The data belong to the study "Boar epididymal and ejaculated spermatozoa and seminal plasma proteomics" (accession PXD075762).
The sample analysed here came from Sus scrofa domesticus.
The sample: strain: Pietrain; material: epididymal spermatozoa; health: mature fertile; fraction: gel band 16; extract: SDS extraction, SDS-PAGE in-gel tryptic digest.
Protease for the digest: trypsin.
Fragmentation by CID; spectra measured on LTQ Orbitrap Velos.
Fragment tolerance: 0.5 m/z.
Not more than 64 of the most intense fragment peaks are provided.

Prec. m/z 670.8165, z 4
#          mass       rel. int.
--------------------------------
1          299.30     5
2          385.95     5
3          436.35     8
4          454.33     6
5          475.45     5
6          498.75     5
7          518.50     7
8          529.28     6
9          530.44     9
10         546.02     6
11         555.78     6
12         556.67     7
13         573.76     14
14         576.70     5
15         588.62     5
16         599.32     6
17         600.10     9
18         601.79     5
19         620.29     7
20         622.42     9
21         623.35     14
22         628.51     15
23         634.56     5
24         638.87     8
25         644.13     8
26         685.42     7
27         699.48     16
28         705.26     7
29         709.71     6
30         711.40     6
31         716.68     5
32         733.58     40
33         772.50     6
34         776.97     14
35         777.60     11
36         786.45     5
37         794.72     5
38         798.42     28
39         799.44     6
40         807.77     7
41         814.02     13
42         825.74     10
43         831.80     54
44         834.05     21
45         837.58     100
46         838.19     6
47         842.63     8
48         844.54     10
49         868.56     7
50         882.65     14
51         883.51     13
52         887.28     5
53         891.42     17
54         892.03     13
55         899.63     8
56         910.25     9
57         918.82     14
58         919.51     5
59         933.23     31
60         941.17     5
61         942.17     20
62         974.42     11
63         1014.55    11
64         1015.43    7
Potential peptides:
1. GIAGREDVTDNSGYVSGYKGAGTYDK (0.99)
PTMs: none; Molecular formula: C114H174N32O43; Calculated mass: 2679.2413 Da; Precursor mass error: -1.6 ppm; Share of listed intensity explained: 48%; Bonds covered: 12 of 25; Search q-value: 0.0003; Source protein: Tubulin polymerization promoting protein family member 2 (TPPP2, A0A8D0QLY7); Organism: Sus scrofa; Neutral mass: 2679.237 Da; Order not shown by the fragments: G1-I2, R5-D7, G13-Y14, V15-S16, G17-K19, G20-K26
Assigned peaks:
299.30	b4
530.44	y10++
623.35	y12++
699.48	b7
711.40	y7
733.58	y14++
776.97	y15++
798.42	b8
799.44	b8 13C
814.02	y23+++
834.05	y16++
837.58	y24+++
891.42	y17++
899.63	b9
933.23	y18-H2O++
942.17	y18++
1014.55	b10
1015.43	b10 13C